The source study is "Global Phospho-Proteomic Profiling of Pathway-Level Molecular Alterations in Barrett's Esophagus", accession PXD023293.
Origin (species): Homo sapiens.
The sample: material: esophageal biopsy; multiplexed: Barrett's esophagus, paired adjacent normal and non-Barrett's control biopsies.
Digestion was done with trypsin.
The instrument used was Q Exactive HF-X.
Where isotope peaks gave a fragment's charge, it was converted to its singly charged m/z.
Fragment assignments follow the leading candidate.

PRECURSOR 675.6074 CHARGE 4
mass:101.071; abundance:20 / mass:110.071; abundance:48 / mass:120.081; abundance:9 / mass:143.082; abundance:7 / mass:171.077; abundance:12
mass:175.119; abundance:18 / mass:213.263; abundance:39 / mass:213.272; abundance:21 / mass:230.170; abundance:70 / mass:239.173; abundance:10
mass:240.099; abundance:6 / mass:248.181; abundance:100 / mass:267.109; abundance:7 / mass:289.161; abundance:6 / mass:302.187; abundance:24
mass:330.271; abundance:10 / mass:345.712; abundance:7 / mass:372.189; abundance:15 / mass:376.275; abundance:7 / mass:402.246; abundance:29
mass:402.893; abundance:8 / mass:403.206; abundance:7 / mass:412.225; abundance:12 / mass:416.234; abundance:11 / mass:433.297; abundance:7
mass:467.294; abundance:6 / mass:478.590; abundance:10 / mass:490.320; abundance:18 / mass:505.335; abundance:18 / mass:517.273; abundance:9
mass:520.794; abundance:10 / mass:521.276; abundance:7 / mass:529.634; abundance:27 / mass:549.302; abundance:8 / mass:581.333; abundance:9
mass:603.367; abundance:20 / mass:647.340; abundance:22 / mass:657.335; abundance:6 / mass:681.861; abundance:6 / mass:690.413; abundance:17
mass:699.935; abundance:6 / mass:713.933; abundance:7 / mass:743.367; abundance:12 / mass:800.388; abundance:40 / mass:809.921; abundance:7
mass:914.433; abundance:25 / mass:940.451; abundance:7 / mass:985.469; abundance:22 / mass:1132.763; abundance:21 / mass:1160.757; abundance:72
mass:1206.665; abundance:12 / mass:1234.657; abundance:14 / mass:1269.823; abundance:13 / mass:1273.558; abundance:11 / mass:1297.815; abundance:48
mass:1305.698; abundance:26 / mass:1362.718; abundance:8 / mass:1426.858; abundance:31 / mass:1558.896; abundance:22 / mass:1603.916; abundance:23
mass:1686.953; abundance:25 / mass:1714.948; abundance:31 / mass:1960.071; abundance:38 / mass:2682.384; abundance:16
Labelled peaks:
| m/z | ion |
|---|---|
| 175.119 | y1 |
| 289.161 | y2 |
| 402.246 | y3 |
| 517.273 | y4 |
| 743.367 | y6 |
| 372.189 | y6(2+) |
| 800.388 | y7 |
| 914.433 | y8 |
| 985.469 | y9 |
| 1273.558 | y11 |
| 505.335 | b2 |
| 690.413 | b4 |
| 345.712 | b4(2+) |
| 1160.757 | b6 |
| 1297.815 | b7 |
| 1426.858 | b8 |
| 713.933 | b8(2+) |
| 529.634 | b9(3+) |
| 1714.948 | b10 |
| 940.451 | y14-17(2+) |
| 330.271 | a1 |
| 1132.763 | a6 |
| 1269.823 | a7 |
| 1686.953 | a10 |
| 267.109 | internal-HE |
| 101.071 | Imm-Q |
| 110.071 | Imm-H |
| 120.081 | Imm-F |
| 230.170 | intact tag |
Best candidate: K(tmt)FQGIK(tmt)HEC(cam)QANGPEDLNR
Match confidence: highly likely
Lower-ranked matches: (tmt)-KFQGIK(tmt)HEC(cam)QANGPEDLNR - less likely
The site of the modification is ambiguous.
Modifications: a TMT 6/10/11-plex tag on K1, a TMT 6/10/11-plex tag on K6 and carbamidomethylation on C9; Chemical formula: C110[13C]8H189N33[15N]2O35S; Bond coverage: 14 of 18; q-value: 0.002; Source protein: Destrin (DSTN, P60981); Position in protein: 127-145; Precursor neutral mass: 2698.400 Da; Stretches of unproven order: K1-F2, Q3-G4, I5-K6, P14-E15